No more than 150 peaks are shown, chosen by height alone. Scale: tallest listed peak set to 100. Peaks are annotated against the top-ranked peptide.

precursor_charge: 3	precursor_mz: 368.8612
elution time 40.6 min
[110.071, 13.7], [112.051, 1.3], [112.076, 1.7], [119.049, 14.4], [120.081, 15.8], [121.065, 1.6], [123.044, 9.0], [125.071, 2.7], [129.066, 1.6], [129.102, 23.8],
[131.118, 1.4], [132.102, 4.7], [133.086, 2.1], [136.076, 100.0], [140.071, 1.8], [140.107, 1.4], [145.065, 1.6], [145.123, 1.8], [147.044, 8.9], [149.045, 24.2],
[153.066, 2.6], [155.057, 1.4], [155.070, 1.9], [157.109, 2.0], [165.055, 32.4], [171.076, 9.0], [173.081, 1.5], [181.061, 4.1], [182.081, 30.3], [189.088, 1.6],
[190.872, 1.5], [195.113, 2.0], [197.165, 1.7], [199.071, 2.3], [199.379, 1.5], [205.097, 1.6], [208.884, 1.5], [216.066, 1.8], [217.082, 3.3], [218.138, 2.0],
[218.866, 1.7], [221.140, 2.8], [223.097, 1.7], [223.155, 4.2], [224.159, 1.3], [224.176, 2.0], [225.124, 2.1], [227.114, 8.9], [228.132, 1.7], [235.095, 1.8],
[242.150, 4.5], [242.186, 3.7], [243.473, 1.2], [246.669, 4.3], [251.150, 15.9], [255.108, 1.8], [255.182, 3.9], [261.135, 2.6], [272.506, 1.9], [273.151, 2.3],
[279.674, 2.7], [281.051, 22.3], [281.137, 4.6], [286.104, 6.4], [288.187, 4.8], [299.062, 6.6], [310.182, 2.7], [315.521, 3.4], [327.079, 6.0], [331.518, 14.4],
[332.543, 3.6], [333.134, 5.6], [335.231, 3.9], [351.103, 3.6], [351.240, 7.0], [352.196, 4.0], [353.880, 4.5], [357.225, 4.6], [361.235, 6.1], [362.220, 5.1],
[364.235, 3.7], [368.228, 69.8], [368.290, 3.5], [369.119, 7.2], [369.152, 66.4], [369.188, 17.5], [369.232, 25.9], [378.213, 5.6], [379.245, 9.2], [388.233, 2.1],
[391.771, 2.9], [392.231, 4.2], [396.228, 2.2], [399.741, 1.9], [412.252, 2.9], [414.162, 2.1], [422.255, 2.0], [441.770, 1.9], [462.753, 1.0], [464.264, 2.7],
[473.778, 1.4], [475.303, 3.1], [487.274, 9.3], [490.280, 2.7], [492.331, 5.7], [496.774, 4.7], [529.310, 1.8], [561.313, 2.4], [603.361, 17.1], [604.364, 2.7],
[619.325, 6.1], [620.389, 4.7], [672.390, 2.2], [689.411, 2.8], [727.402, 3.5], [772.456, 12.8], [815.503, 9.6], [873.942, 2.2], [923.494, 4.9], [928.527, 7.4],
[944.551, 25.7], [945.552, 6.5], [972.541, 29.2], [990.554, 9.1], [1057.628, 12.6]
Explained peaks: 182.081 y_1 +Y | 242.186 b_2 +KL | 379.245 b_3 +H | 492.331 b_4 +L | 246.669 b_4++ | 620.389 b_5 +Q | 923.494 b_8 +STD | 224.176 b_2-H2O | 361.235 b_3-H2O | 362.220 b_3-NH3 | 475.303 b_4-NH3 | 603.361 b_5-NH3 | 689.411 b_6-H2O | 396.228 b_7-NH3++ | 364.235 int(LHL) | 110.071 H immonium | 136.076 Y immonium | 604.364 b_5-NH3 isotope
Sequences that fit:
1. KLHLQSTDY (99%)
Molecular formula: C49H77N13O16; Calculated monoisotopic mass: 1103.5611 Da; Precursor error: +0.6 ppm; Intensity explained: 23%; Cleavages seen: 5 of 8; From protein: V-type proton ATPase subunit d 1 (ATP6V0D1, P61421); Protein positions: 46-54; Measured neutral mass: 1103.562 Da; Residues whose order the peaks leave open: K1-L2, S6-D8

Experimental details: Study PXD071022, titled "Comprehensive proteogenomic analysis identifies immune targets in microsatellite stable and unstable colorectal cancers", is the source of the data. This sample is of Homo sapiens origin. Sample conditions: material: primary tumor tissue (colon); clinical group: colorectal adenocarcinoma; extract: HLA class I peptides (W6/32 immunoprecipitation). The analysis was done without digesting the sample with a protease. MS instrument: Orbitrap Ascend.